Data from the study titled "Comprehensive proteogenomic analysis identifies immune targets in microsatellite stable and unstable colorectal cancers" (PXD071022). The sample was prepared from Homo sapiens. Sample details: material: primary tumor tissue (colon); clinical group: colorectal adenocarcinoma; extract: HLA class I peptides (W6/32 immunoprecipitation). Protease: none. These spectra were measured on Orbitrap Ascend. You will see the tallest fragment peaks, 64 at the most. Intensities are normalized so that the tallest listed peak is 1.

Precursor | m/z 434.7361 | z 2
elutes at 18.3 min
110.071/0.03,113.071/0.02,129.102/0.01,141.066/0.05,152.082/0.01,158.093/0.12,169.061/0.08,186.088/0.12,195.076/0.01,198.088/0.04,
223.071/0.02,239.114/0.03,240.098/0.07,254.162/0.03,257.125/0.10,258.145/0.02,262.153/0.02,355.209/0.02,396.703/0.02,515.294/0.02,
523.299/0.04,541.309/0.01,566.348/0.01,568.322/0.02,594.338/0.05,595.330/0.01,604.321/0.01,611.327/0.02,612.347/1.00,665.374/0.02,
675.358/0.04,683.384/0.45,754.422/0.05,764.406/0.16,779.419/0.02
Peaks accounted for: 258.145 [y3 +PAA], 515.294 [y5 +RT], 612.347 [y6 +P], 683.384 [y7 +A], 754.422 [y8 +A], 186.088 [b2 +NA], 257.125 [b3 +A], 611.327 [b6 +PRT], 779.419 [b8 +PA], 594.338 [y6-18], 665.374 [y7-18], 169.061 [b2-17], 239.114 [b3-18], 240.098 [b3-17], 158.093 [a2], 254.162 [internal-PR], 355.209 [internal-PRT], 523.299 [internal-PRTPA]
Sequence: NAAPRTPAA (confidence 99%)
Modifications: none
Elemental formula: C36H61N13O12
Precursor error: +1.6 ppm
Cleavages seen: 6 of 8
Protein match: Major centromere autoantigen B (CENPB, P07199)
Protein positions: 145-153
Species: Homo sapiens
Precursor neutral mass: 867.458 Da
Order not shown by the fragments: R5-T6, P7-A8